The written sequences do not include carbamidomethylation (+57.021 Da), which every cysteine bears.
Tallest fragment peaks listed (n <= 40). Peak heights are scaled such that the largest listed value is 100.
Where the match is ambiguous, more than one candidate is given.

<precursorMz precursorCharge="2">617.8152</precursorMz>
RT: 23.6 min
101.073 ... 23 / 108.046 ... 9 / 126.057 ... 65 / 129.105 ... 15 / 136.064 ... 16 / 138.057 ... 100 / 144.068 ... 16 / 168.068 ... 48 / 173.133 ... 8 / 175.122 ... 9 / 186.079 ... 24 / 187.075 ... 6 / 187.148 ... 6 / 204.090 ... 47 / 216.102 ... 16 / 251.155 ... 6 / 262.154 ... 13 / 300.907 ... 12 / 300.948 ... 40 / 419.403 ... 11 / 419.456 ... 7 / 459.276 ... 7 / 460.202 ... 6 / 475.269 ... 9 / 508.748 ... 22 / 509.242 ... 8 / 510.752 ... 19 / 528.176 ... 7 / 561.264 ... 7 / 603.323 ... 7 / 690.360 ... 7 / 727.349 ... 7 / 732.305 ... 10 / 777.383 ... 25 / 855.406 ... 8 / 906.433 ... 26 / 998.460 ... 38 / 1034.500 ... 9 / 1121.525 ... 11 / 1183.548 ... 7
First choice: ISQESSQNVSR
Confidence: 0.99
Modified residues: none; Formula: C48H83N17O21; Precursor mass error: +16.9 ppm; Backbone bonds with an ion: 9 of 10; Source protein: Serine protease (CKN69_02795, A0A2R8A4C0); Protein's organism: Carnobacterium divergens; Measured neutral mass: 1233.616 Da; Order taken from the database: N8-V9
Labelled peaks:
101.07  Imm-Q
173.13  a(2)
175.12  y(1)
262.15  y(2)
475.27  y(4)
508.75  y(9)-H2O++
509.24  y(9)-NH3++
561.26  y(10)++
603.32  y(5)
690.36  y(6)
777.38  y(7)
906.43  y(8)
1034.50  y(9)
1121.53  y(10)

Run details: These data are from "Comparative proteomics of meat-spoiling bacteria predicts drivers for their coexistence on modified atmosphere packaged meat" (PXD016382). The sample: material: bacterial cells; medium: meat simulation medium; time: exponential growth phase. The sample was digested using trypsin. Run on Q Exactive HF-X, fragmented with HCD.